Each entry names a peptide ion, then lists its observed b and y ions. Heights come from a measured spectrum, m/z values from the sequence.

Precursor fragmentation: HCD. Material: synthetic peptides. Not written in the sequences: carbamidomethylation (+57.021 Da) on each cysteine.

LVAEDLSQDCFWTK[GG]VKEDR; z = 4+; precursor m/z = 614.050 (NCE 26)
```
175.12|7 [y1]
213.16|44 [b2]
284.20|4 [b3]
290.15|6 [y2]
413.24|6 [b4]
441.57|6 [y9^3+]
444.75|9 [y6^2+]
494.91|8 [y10^3+]
495.27|25 [y7^2+]
528.27|27 [b5]
588.31|79 [y8^2+]
604.95|8 [y13^3+]
641.35|21 [b6]
661.85|47 [y9^2+]
680.99|7 [y15^3+]
724.00|6 [y16^3+]
741.86|52 [y10^2+]
747.68|29 [y17^3+]
799.38|100 [y11^2+]
863.40|36 [y12^2+]
906.92|81 [y13^2+]
963.46|14 [y14^2+]
971.47|6 [b9]
989.54|6 [y7]
1020.98|44 [y15^2+]
```

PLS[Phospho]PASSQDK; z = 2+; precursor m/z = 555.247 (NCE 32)
```
147.11|11 [y1]
211.14|31 [b2]
262.14|12 [y2]
366.68|17 [y7^2+]
378.14|52 [b3]
390.20|4 [y3]
477.23|13 [y4]
546.23|11 [b5]
564.26|29 [y5]
635.30|20 [y6]
732.35|100 [y7]
899.35|19 [y8]
963.38|3 [b9]
1012.43|6 [y9]
```

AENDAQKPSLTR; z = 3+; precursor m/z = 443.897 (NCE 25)
```
201.09|22 [b2]
287.17|7 [y5^2+]
315.13|2 [b3]
351.22|5 [y6^2+]
389.25|1 [y3]
415.25|2 [y7^2+]
430.16|2 [b4]
450.77|13 [y8^2+]
476.28|3 [y4]
508.28|15 [y9^2+]
565.30|100 [y10^2+]
573.34|30 [y5]
629.82|19 [y11^2+]
701.43|5 [y6]
829.49|2 [y7]
```

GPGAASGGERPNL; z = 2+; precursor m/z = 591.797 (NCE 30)
```
132.10|10 [y1]
155.08|18 [b2]
212.10|36 [b3]
283.14|43 [b4]
343.20|9 [y3]
354.18|32 [b5]
441.21|9 [b6]
499.30|7 [y4]
526.25|6 [b12^2+]
563.29|27 [y12^2+]
628.34|7 [y5]
685.36|16 [y6]
742.38|55 [y7]
829.42|100 [y8]
840.40|7 [b10]
900.45|82 [y9]
1028.51|32 [y11]
```

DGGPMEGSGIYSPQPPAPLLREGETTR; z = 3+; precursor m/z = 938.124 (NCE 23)
```
587.21|9 [b6]
718.90|45 [y13^2+]
831.45|27 [y15^2+]
874.97|36 [y16^2+]
956.50|64 [y17^2+]
1041.55|36 [y19^2+]
1085.07|27 [y20^2+]
1113.58|100 [y21^2+]
1178.10|27 [y22^2+]
```

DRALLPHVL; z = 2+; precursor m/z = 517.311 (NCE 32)
```
132.10|2 [y1]
231.17|7 [y2]
272.14|1 [b2]
285.17|4 [b5^2+]
333.70|23 [b6^2+]
368.23|4 [y3]
402.23|100 [b7^2+]
451.76|14 [b8^2+]
456.26|9 [b4]
459.80|3 [y8^2+]
465.28|7 [y4]
569.34|95 [b5]
666.39|21 [b6]
803.45|22 [b7]
```

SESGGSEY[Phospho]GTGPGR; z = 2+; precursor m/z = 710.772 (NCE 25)
```
175.12|3 [y1]
217.08|35 [b2]
232.14|1 [y2]
304.11|13 [b3]
329.19|17 [y3]
361.14|4 [b4]
386.21|27 [y4]
418.16|8 [b5]
487.26|7 [y5]
502.20|6 [y9^2+]
505.19|4 [b6]
530.71|5 [y10^2+]
544.28|25 [y6]
559.22|13 [y11^2+]
602.74|100 [y12^2+]
634.23|4 [b7]
667.26|4 [y13^2+]
787.31|27 [y7]
877.26|6 [b8]
916.36|17 [y8]
934.28|1 [b9]
1003.39|19 [y9]
1035.33|4 [b10]
1060.41|18 [y10]
1092.35|3 [b11]
1117.43|25 [y11]
1204.46|27 [y12]
```

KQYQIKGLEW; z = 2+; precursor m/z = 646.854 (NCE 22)
```
205.10|17 [y1]
544.81|100 [b9^2+]
632.34|17 [y5]
661.37|33 [b5]
789.46|33 [b6]
959.57|33 [b8]
1036.55|33 [y8]
1164.60|50 [y9]
```

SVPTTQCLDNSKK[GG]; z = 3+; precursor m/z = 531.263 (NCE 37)
```
187.11|81 [b2]
261.16|92 [y1]
389.25|58 [y2]
476.28|65 [y3]
590.33|55 [y4]
703.34|24 [y11^2+]
705.35|100 [y5]
818.44|46 [y6]
978.47|55 [y7]
1207.57|14 [y9]
1308.62|20 [y10]
```